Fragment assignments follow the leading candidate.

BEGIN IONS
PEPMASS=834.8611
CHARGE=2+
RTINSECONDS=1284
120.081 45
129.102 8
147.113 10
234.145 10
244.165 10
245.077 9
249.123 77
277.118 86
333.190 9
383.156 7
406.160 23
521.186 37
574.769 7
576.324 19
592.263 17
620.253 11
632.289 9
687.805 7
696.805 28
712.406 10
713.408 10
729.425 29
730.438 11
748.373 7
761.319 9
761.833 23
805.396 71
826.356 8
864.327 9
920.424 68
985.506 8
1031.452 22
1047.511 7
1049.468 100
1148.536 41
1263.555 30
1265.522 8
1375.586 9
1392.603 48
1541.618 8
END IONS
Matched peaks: 147.113 y1+; 234.145 y2+; 576.324 y4+; 748.373 y6+; 805.396 y7+; 920.424 y8+; 1049.468 y9+; 1148.536 y10+; 574.769 y10++; 1263.555 y11+; 632.289 y11++; 1392.603 y12+; 696.805 y12++; 761.319 y13++; 277.118 b2+; 406.160 b3+; 521.186 b4+; 620.253 b5+; 864.327 b7+; 129.102 y1-H2O+; 1031.452 y9-H2O+; 1375.586 y12-NH3+; 687.805 y12-H2O++; 249.123 a2+; 592.263 a5+; 826.356 p-NH3++; 245.077 int. ED; 120.081 Imm-F
Candidates:
1) FEEDVEDGGDRWSK - 99%
Formula: C71H101N19O28
Calculated mass: 1667.7063 Da
Precursor mass error: +0.8 ppm
Intensity explained: 86%
Organism: Homo sapiens
Precursor neutral mass: 1667.708 Da
Residues whose order the peaks leave open: G9-D10, R11-W12

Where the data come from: The specimen is from Homo sapiens. Sample details: run type: fraction series; strain: MHCC97H; material: cells; health: hepatocellular carcinoma; method: Q Exactive, data-dependent LC-MS/MS; fraction: fraction 15. Fragmented by HCD.